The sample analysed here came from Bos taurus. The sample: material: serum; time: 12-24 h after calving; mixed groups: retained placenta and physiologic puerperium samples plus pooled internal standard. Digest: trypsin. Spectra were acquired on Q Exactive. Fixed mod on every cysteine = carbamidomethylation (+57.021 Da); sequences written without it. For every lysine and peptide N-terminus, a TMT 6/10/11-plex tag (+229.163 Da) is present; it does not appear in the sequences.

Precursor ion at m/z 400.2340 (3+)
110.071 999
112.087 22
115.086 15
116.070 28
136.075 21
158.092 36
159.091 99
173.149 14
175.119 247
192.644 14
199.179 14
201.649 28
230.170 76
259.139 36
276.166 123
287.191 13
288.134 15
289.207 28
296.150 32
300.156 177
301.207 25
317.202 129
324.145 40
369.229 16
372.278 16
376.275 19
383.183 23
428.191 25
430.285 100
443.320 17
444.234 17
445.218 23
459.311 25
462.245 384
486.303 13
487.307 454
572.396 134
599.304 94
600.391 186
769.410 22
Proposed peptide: SIGLHWTR, 99%
PTMs: only the fixed ones; Elemental formula: C52[13C]4H88N15[15N]O13; Monoisotopic mass: 1197.6821 Da; Precursor error: -1.6 ppm; Stretches of unproven order: none
Fragment assignments:
immonium H	110.071
immonium R-NH3	112.087
y1-NH3	158.092
immonium W	159.091
y1	175.119
whole tag	230.170
y2-NH3	259.139
y2	276.166
int. WT	288.134
a1	289.207
int. HW-CO	296.150
y4++	300.156
b1	317.202
int. HW	324.145
b5++	369.229
b2	430.285
y3-H2O	444.234
y3-NH3	445.218
a3	459.311
y3	462.245
b3	487.307
a4	572.396
y4	599.304
b4	600.391
y6	769.410